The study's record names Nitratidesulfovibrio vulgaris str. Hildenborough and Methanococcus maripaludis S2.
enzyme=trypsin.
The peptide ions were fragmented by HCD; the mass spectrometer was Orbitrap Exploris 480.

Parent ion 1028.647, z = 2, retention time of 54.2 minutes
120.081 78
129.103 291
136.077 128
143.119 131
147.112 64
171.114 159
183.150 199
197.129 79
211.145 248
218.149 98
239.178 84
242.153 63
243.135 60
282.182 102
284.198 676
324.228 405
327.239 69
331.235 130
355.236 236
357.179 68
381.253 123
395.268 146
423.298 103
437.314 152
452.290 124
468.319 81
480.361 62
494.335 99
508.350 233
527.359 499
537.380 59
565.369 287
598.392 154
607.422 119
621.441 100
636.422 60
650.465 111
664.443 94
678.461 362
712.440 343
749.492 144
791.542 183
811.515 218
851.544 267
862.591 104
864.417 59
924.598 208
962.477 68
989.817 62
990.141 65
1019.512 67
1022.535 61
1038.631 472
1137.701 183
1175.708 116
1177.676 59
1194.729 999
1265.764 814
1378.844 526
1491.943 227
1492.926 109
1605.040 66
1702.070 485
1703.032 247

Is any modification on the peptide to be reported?
No.

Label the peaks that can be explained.
- y1-18, 129.10
- a2, 143.12
- y1, 147.11
- b2, 171.11
- internal-PI-28, 183.15
- internal-PV, 197.13
- internal-PI, 211.15
- y2, 218.15
- internal-LAG, 242.15
- internal-LAP, 282.18
- b3, 284.20
- internal-PIL, 324.23
- a4, 327.24
- y3, 331.24
- b4, 355.24
- internal-APVI, 381.25
- internal-ILAP, 395.27
- internal-PILL, 437.31
- b5, 452.29
- internal-PILLA, 508.35
- y5, 527.36
- a6, 537.38
- b6, 565.37
- y6, 598.39
- a7, 650.47
- b7, 678.46
- y7, 712.44
- b8, 791.54
- y8, 811.52
- y17^2+, 851.54
- b9, 862.59
- y9, 924.60
- y10, 1038.63
- y11, 1137.70
- y12-17, 1177.68
- y12, 1194.73
- y13, 1265.76
- y14, 1378.84
- y15, 1491.94
- y16, 1605.04
- y17, 1702.07

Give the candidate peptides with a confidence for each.
GILAPILLAGVNLVNAPVIAK, probability 99%

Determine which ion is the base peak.
Identity of m/z 1194.729: y12 - the last 12 residues (GVNLVNAPVIAK), charge 1+.

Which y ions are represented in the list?
y1, y2, y3, y5, y6, y7, y8, y9, y10, y11, y12, y13, y14, y15, y16 and y17.

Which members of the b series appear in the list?
b2, b3, b4, b5, b6, b7, b8 and b9.